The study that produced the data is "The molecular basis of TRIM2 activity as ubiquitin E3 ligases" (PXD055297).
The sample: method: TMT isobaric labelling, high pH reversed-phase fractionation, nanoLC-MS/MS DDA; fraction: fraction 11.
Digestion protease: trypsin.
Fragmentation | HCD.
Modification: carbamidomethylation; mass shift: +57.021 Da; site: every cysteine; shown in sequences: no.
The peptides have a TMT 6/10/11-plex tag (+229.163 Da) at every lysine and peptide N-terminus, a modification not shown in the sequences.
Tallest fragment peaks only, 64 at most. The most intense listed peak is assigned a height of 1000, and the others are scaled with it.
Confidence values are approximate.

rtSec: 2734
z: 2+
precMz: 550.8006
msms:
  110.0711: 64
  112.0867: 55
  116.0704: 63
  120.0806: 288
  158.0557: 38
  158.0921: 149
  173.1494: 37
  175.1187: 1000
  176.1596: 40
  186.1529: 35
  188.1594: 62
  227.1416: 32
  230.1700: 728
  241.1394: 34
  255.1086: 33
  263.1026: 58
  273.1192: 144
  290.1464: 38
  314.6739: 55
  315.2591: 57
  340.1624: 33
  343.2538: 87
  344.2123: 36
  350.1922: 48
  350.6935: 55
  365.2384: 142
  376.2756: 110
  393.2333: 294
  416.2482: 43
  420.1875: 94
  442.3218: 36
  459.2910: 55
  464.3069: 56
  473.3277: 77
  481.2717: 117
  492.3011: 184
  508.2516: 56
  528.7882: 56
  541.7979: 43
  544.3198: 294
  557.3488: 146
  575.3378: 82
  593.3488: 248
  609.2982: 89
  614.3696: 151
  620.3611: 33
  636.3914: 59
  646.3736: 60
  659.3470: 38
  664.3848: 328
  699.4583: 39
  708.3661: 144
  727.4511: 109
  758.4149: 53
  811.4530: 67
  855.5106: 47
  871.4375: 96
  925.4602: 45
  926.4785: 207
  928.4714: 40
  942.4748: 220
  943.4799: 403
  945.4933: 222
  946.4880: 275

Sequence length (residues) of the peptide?
7 residues long.

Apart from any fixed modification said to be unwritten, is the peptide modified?
No, none to report.

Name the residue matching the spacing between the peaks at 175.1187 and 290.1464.
They sit 115.0277 apart, and that matches aspartate (D) (residue mass 115.0269).

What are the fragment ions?
* 175.1187 = y1 +R
* 290.1464 = y2 +D
* 508.2516 = y4 +AF
* 609.2982 = y5 +T
* 708.3661 = y6 +V
* 393.2333 = b1 +Y
* 492.3011 = b2 +V
* 593.3488 = b3 +T
* 664.3848 = b4 +A
* 811.4530 = b5 +F
* 926.4785 = b6 +D
* 158.0921 = y1-NH3
* 273.1192 = y2-NH3
* 420.1875 = y3-NH3
* 575.3378 = b3-H2O
* 646.3736 = b4-H2O
* 365.2384 = a1
* 464.3069 = a2
* 636.3914 = a4
* 541.7979 = precursor-H2O++
* 263.1026 = int. FD
* 112.0867 = imm R-NH3
* 120.0806 = imm F
* 230.1700 = cleaved tag

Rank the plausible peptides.
#1 YVTAFDR (0.99)

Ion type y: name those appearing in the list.
y1, y2, y4, y5 and y6.

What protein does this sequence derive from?
E3 ubiquitin-protein ligase TRIP12 (TRIP12, Q14669, Homo sapiens), residues 1552 to 1558; number of other genes with the same peptide: 1.

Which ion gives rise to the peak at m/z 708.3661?
At m/z 708.3661: y6, corresponding to the last 6 residues (VTAFDR), charge 1+.

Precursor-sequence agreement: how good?
The m/z calculates to 550.8005, so the error is +0.1 ppm.